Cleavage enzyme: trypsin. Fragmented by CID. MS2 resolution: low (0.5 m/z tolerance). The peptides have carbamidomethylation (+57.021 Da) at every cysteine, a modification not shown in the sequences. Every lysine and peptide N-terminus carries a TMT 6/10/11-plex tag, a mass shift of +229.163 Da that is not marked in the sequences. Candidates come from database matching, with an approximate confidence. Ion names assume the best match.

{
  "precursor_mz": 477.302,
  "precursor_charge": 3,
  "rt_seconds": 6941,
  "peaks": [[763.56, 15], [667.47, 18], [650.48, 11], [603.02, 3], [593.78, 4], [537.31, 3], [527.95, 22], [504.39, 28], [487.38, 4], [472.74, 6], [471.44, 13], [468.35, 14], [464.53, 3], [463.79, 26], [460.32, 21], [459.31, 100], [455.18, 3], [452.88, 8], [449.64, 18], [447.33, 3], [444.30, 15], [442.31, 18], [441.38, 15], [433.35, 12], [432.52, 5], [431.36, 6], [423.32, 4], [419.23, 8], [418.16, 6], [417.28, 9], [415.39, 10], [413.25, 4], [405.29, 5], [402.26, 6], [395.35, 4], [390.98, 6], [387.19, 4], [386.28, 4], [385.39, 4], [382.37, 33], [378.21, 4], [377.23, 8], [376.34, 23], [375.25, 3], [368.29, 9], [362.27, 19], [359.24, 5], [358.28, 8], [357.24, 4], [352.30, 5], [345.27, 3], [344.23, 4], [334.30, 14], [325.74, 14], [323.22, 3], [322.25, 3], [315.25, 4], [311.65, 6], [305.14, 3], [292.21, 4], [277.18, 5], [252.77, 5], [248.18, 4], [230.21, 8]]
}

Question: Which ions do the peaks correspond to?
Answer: 376.34 -> y1+ +K | 504.39 -> y2+ +Q | 667.47 -> y3+ +Y | 334.30 -> y3++ | 447.33 -> y5++ +LL | 537.31 -> b3+ +HLG | 650.48 -> b4+ +L | 325.74 -> b4++ | 763.56 -> b5+ +L | 382.37 -> b5++ | 463.79 -> b6++ +Y | 527.95 -> b7++ +Q | 358.28 -> y1-H2O+ | 487.38 -> y2-NH3+ | 471.44 -> precursor-H2O+++ | 377.23 -> y1+ 13C

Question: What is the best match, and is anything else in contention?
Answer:
1. HLGLLYQK: very strong

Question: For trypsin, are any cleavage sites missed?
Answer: Missed cleavages: none.

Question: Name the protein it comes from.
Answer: Mesothelin (Msln, Q61468), residues 474 to 481.

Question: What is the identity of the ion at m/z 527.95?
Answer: The identity of the m/z 527.95 peak is b7++: the first 7 residues (HLGLLYQ), charge 2+.

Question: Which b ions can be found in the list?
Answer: b3, b4, b5, b6 and b7.